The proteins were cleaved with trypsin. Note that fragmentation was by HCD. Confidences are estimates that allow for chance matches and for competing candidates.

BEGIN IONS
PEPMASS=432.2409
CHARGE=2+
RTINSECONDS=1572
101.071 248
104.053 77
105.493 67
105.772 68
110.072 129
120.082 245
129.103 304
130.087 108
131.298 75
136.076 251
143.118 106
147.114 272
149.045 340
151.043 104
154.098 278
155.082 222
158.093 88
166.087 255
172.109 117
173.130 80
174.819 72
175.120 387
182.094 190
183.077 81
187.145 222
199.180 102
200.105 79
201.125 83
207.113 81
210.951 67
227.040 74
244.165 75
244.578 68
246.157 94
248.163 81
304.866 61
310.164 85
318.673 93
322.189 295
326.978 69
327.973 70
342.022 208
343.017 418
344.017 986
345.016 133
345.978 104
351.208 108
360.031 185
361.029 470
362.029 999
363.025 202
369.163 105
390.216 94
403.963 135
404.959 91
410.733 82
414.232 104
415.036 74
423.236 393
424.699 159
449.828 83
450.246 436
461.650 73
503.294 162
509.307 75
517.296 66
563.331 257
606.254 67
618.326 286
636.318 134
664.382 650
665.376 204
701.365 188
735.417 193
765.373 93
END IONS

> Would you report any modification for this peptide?
No modifications to list.

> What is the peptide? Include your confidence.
{"QATLQFR": "firm"}

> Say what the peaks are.
a(1) (101.071) | imm(F) (120.082) | y(1)-NH3 (158.093) | a(2) (172.109) | y(1) (175.120) | b(2)-H2O (182.094) | b(2)-NH3 (183.077) | b(2) (200.105) | y(2) (322.189) | b(4) (414.232) | p-H2O^2+ (423.236) | y(3) (450.246) | y(4) (563.331) | y(5) (664.382) | y(6) (735.417)